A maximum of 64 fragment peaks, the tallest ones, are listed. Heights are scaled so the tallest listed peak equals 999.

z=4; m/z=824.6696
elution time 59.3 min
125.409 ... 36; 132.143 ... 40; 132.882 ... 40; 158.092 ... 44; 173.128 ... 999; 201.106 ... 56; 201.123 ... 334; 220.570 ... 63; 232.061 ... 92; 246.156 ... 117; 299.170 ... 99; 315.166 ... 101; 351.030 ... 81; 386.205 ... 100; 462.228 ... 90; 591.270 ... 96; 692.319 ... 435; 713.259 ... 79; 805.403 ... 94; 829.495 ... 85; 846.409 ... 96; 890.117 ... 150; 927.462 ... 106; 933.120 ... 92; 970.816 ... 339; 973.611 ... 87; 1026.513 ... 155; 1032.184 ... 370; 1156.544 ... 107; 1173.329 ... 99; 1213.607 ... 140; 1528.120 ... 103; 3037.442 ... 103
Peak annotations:
m/z 173.128: a2
m/z 692.319: y6
m/z 1032.184: y27^3
m/z 201.123: b2
m/z 246.156: y2
m/z 315.166: b3
m/z 386.205: b4
m/z 299.170: internal NAL
m/z 591.270: y5
m/z 805.403: y7
m/z 462.228: y4
m/z 158.092: y1-17
Plausible peptides:
- TVNALEIELQAQHNLRDSLENTLTESEAR via the M+1 peak - 0.75
- another sequence or form - 0.25

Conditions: The sample material stems from Homo sapiens. Peptides were produced with trypsin as the protease. MS/MS fragmentation: HCD.